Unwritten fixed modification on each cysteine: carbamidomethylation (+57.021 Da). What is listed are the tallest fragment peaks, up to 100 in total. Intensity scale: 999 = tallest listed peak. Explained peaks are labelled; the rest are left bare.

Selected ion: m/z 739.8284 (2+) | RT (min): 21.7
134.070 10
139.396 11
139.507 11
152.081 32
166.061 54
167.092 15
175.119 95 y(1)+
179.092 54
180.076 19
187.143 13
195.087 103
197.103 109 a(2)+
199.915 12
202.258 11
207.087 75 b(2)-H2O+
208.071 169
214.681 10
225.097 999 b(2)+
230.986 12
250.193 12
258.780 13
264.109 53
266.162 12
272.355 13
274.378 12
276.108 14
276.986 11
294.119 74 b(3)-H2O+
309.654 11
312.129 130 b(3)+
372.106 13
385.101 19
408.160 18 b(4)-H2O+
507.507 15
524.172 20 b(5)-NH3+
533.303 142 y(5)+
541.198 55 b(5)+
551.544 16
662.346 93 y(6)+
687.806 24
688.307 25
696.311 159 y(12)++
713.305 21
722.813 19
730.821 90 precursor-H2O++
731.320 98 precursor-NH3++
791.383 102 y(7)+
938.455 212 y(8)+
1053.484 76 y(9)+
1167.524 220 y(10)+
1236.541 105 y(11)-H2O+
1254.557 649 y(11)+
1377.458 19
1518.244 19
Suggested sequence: SHSNDFEEGSTIR
Match confidence: secure, 99%
Modified residues: none
Elemental formula: C60H91N19O25
Mass error: -0.7 ppm
Matched intensity: 80%
Protein: Nucleoporin POM152 (POM152, P39685)
Residues: 329-341
Protein's organism: Saccharomyces cerevisiae
Measured neutral mass: 1477.642 Da
Stretches of unproven order: G9-I12

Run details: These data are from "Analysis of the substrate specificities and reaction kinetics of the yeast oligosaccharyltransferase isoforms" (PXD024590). This sample is of Saccharomyces cerevisiae origin. The sample: strain: BY4742 derivative; material: purified oligosaccharyltransferase complex; genotype: OST3 complex only (ost6 deletion, OST3 overexpression, OST4-1D4 tag); extract: tryptic peptides, EndoH deglycosylated. Protein cleavage by trypsin. How were the spectra acquired? On Q Exactive, using HCD.